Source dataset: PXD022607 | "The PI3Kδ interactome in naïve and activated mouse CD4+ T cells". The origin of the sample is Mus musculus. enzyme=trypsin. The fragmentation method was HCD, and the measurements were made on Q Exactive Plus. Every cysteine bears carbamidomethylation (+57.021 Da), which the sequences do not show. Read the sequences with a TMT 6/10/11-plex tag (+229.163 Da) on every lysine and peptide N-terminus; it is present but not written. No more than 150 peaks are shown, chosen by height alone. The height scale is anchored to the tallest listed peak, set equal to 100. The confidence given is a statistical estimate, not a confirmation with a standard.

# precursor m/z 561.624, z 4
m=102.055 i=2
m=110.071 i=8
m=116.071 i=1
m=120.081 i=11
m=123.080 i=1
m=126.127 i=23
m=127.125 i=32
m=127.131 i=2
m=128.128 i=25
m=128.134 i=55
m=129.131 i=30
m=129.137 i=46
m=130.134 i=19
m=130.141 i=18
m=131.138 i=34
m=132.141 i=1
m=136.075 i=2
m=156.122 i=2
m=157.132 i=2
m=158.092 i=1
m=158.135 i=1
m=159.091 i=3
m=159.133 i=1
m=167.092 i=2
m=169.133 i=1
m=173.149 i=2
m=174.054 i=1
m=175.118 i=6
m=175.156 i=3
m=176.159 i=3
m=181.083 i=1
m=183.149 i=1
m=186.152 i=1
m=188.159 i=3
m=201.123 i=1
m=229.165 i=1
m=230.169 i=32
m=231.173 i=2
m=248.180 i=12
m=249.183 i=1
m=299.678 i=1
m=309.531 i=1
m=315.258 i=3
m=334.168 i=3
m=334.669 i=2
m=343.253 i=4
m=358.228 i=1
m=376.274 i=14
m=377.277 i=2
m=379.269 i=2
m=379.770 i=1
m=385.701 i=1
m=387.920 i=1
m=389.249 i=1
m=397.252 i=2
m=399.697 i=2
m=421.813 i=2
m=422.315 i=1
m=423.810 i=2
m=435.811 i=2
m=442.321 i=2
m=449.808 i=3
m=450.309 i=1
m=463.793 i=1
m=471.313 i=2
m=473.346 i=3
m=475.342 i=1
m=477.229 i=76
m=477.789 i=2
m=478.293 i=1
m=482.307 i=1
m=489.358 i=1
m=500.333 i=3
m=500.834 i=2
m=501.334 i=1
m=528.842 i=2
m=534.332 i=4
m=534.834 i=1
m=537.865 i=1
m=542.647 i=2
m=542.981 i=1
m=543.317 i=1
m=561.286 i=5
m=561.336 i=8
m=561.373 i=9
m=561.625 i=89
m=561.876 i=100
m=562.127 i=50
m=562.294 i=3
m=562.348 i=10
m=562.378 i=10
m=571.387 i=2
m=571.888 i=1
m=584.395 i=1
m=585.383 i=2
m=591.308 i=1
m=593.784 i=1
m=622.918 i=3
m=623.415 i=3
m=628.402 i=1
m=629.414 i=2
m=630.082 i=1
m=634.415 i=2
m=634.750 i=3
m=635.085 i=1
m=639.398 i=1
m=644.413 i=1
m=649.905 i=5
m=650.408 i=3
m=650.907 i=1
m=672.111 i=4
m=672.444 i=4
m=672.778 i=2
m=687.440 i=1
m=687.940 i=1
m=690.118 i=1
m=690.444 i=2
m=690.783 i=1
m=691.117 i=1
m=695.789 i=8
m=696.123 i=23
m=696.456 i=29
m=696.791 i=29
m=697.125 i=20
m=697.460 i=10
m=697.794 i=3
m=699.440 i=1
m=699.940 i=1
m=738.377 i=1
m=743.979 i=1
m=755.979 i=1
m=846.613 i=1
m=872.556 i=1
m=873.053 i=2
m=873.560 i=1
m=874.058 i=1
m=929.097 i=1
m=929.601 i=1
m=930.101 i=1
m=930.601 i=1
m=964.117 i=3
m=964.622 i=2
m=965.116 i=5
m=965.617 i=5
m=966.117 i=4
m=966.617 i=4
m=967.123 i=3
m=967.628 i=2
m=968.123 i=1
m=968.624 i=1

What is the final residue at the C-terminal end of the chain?
Lysine, K.

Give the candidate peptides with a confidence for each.
IGKIEGLEVLKK, near certain

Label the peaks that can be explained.
102.055 imm. E, 126.127 reporter ion, 127.125 reporter ion, 127.131 reporter ion, 128.128 reporter ion, 128.134 reporter ion, 129.131 reporter ion, 129.137 reporter ion, 130.134 reporter ion, 130.141 reporter ion, 131.138 reporter ion, 132.141 reporter ion isotope, 230.169 intact tag, 231.173 intact tag isotope, 315.258 a1+, 343.253 b1+, 376.274 y1+, 377.277 y1+ isotope, 379.269 b3++, 379.770 b3++ isotope, 423.810 y3++, 435.811 b4++, 473.346 y4++, 500.333 b5++, 500.834 b5++ isotope, 501.334 b5++ 2nd isotope, 528.842 b6++, 537.865 y5++, 561.625 prec++++, 561.876 prec++++ isotope, 562.127 prec++++ 2nd isotope, 562.378 prec++++ 3rd isotope, 585.383 b7++, 622.918 y7++, 623.415 y7++ isotope, 634.415 y11+++, 634.750 y11+++ isotope, 635.085 y11+++ 2nd isotope, 649.905 b8++, 650.408 b8++ isotope, 650.907 b8++ 2nd isotope, 687.440 y8++, 687.940 y8++ isotope, 699.440 b9++, 699.940 b9++ isotope, 743.979 y9++, 755.979 b10++, 846.613 y3+

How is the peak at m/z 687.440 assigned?
It is y8++ at m/z 687.440: the last 8 residues (EGLEVLKK), charge 2+.